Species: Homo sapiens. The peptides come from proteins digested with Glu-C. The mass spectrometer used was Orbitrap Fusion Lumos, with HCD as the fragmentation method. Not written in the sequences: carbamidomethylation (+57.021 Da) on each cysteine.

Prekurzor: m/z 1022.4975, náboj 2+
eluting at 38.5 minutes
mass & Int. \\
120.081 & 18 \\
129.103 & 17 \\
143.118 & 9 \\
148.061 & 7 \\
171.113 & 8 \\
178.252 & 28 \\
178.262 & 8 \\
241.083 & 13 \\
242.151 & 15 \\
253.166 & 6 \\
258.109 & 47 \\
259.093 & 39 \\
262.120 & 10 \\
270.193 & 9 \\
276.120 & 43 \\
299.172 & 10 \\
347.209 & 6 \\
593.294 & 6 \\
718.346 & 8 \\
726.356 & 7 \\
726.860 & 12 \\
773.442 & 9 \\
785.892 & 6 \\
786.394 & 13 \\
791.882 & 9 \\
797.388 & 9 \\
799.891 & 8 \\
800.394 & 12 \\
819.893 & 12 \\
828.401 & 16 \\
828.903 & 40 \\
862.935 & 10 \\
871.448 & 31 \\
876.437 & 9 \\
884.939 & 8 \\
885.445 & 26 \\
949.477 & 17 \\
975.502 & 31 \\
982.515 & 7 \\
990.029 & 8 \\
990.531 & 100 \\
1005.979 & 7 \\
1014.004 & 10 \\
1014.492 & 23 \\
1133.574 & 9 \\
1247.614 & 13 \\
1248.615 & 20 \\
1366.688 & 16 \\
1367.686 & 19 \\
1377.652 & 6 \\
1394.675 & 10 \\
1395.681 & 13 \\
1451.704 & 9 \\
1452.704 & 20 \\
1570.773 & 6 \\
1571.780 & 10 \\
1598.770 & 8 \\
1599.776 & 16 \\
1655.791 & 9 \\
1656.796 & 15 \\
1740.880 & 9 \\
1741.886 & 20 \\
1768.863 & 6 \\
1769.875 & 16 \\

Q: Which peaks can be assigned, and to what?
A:
  120.081 immonium F
  148.061 y1
  253.166 b2-NH3
  258.109 y2-H2O
  259.093 y2-NH3
  262.120 int(GFG)
  270.193 b2
  276.120 y2
  299.172 int(GIQ)
  593.294 y5
  726.356 b13²⁺
  726.860 b13²⁺+i
  773.442 b6
  797.388 y7
  799.891 b14²⁺
  800.394 b14²⁺+i
  819.893 b15-NH3²⁺
  828.401 b15²⁺
  876.437 b16-NH3²⁺
  884.939 b16²⁺
  975.502 b8
  1133.574 b10
  1247.614 b11
  1248.615 b11+i
  1366.688 a12
  1367.686 a12+i
  1377.652 b12-NH3
  1394.675 b12
  1395.681 b12+i
  1451.704 b13
  1570.773 a14
  1571.780 a14+i
  1598.770 b14
  1599.776 b14+i
  1655.791 b15
  1656.796 b15+i
  1740.880 a16
  1768.863 b16

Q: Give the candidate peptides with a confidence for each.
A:
1. LRKNNFSDTGNFGFGIQE (confidence 0.99)